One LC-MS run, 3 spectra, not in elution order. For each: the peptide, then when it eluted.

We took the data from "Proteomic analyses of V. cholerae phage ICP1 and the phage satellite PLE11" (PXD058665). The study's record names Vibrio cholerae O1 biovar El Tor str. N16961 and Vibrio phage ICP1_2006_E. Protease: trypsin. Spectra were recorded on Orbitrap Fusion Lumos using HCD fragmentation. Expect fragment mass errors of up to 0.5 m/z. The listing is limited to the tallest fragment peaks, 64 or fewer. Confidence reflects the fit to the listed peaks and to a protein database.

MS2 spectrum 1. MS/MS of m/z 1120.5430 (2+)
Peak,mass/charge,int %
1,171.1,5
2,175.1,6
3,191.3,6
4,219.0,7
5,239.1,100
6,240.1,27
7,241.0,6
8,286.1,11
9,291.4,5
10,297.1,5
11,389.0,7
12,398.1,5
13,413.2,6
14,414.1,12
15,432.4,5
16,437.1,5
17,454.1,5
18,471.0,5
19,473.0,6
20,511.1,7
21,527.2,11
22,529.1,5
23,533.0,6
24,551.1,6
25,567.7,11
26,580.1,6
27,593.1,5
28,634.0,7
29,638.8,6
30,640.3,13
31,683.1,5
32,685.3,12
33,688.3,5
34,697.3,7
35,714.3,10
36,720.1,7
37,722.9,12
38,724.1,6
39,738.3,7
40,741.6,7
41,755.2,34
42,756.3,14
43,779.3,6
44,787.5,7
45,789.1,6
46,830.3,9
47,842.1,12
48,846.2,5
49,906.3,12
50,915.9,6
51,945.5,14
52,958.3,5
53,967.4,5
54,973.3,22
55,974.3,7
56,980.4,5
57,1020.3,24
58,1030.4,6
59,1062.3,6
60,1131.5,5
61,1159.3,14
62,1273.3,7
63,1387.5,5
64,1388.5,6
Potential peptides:
- RQEIIDSMGENNGFTSMVVL	99%
What each peak is: [(967.4, "y9"), (414.1, "b3"), (527.2, "b4"), (640.3, "b5"), (755.2, "b6"), (842.1, "b7"), (973.3, "b8"), (1030.4, "b9"), (1159.3, "b10"), (1273.3, "b11"), (1387.5, "b12"), (722.9, "b13²⁺"), (738.3, "b6-NH3"), (685.3, "b12-H2O²⁺"), (945.5, "a8"), (1131.5, "a10"), (756.3, "b6 iso1"), (974.3, "b8 iso1")]
RT (min): 108.7

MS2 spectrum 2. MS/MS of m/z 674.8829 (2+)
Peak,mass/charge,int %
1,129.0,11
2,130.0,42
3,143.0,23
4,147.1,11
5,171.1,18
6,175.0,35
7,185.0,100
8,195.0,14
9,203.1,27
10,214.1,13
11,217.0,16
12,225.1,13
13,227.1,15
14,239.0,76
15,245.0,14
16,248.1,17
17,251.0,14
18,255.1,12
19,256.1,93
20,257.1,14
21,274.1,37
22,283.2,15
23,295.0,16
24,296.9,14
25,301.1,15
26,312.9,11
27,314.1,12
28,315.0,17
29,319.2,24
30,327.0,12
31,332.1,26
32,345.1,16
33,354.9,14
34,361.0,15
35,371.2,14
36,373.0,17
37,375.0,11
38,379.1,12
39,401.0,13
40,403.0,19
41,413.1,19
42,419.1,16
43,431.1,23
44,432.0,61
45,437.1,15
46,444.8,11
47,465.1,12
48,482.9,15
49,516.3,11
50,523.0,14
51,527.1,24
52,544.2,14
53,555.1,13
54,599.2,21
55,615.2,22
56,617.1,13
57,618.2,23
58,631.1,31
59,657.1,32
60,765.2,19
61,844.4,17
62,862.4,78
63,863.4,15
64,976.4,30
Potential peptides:
- TTAVNPFSVLATK	99%
What each peak is: [(147.1, "y1"), (248.1, "y2"), (319.2, "y3"), (432.0, "y4"), (618.2, "y6"), (765.2, "y7"), (862.4, "y8"), (976.4, "y9"), (203.1, "b2"), (274.1, "b3"), (373.0, "b4"), (129.0, "y1-H2O"), (844.4, "y8-H2O"), (185.0, "b2-H2O"), (256.1, "b3-H2O"), (354.9, "b4-H2O"), (175.0, "a2"), (345.1, "a4"), (863.4, "y8 iso1")]
RT (min): 85.2

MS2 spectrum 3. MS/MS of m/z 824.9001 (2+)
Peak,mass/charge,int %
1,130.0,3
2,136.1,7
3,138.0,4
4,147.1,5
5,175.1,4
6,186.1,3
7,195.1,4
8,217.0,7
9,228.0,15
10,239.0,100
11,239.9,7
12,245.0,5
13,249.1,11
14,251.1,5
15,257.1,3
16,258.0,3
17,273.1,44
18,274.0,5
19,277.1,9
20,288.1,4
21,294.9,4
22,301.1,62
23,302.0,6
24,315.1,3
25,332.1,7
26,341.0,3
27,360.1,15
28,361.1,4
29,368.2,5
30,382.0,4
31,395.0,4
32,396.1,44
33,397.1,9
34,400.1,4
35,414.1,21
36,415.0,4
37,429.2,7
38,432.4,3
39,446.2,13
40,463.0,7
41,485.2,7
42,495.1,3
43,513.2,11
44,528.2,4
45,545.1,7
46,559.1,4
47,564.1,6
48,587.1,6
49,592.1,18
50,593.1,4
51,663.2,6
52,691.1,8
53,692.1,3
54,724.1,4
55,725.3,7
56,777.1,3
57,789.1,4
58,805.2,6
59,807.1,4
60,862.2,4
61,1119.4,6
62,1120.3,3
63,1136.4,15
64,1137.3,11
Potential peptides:
- HYIVPFDCEVNGQK	99%
What each peak is: [(147.1, "y1"), (332.1, "y3"), (446.2, "y4"), (545.1, "y5"), (1136.4, "y10"), (301.1, "b2"), (414.1, "b3"), (513.2, "b4"), (130.0, "y1-NH3"), (257.1, "y2-H2O"), (258.0, "y2-NH3"), (315.1, "y3-NH3"), (429.2, "y4-NH3"), (528.2, "y5-NH3"), (1119.4, "y10-NH3"), (396.1, "b3-H2O"), (495.1, "b4-H2O"), (273.1, "a2"), (485.2, "a4"), (136.1, "immonium Y"), (397.1, "b3-H2O iso1"), (415.0, "b3 iso1"), (1120.3, "y10-NH3 iso1"), (1137.3, "y10 iso1")]
RT (min): 71.6